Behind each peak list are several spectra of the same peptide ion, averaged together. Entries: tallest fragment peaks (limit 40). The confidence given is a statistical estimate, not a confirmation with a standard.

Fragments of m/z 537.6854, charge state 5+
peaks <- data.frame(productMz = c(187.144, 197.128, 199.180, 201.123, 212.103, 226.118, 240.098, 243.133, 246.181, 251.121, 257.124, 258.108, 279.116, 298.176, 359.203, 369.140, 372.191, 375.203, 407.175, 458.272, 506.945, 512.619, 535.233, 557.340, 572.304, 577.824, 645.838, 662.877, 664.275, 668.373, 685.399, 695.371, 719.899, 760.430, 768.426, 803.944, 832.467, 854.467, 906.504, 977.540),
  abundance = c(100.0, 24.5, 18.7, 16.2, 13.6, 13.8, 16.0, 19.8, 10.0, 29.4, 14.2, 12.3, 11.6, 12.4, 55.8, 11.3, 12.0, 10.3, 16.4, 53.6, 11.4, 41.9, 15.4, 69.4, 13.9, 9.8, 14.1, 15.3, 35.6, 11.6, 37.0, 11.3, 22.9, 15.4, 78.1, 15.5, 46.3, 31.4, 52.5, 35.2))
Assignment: MFQQEVTITAPNGLHTRPAAQFVK
How sure: 0.99
Chemical formula: C120H190N34O34S
Monoisotopic mass: 2683.3904 Da
Order taken from the database: M1-F2, V6-I8, G13-L14, H15-R17, P18-Q21, V23-K24
Fragment ions: 197.128 y3²⁺ | 246.181 y2 | 251.121 a2 | 279.116 b2 | 375.203 int QFV | 407.175 b3 | 512.619 y14³⁺ | 535.233 b4 | 577.824 y10²⁺ | 662.877 y12²⁺ | 664.275 b5 | 719.899 y13²⁺ | 760.430 y7 | 768.426 y14²⁺ | 803.944 y15²⁺ | 854.467 y16²⁺

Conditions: Sample: Escherichia coli. Fragmentation = HCD.